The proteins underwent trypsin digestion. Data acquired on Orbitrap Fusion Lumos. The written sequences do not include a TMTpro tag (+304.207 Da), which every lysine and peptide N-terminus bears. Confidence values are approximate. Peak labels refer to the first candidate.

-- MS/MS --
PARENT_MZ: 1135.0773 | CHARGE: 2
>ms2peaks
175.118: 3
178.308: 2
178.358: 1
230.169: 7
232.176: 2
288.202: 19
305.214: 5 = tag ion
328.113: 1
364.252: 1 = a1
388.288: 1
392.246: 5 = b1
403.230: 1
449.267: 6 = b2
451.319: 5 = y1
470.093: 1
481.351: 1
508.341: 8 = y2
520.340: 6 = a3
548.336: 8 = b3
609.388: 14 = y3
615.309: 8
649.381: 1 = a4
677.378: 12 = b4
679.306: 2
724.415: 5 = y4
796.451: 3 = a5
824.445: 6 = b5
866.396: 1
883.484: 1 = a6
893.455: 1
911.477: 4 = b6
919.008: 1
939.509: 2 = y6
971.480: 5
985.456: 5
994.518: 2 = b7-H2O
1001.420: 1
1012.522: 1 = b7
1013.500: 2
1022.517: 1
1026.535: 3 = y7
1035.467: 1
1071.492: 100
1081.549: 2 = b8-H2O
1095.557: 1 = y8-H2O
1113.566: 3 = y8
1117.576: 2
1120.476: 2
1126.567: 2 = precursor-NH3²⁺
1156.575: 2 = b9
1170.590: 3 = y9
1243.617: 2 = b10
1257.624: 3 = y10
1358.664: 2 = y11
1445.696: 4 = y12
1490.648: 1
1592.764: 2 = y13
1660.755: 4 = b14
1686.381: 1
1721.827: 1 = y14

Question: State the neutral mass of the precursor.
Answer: (m/z − 1.00728) × 2 = 2268.140 Da.

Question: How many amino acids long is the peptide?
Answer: Length: 17 residues.

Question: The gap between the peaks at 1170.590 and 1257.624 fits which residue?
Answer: It works out to 87.034, which fits serine (S) (residue mass 87.032).

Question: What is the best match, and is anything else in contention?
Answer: SGVEFSTSGSSNTDTGK 99%

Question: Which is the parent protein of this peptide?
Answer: Non-selective voltage-gated ion channel VDAC2 (Vdac2, Q60930), residues 49 to 65.

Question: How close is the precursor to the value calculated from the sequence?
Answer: The deviation from the calculated m/z of 1135.0756 is +1.5 ppm.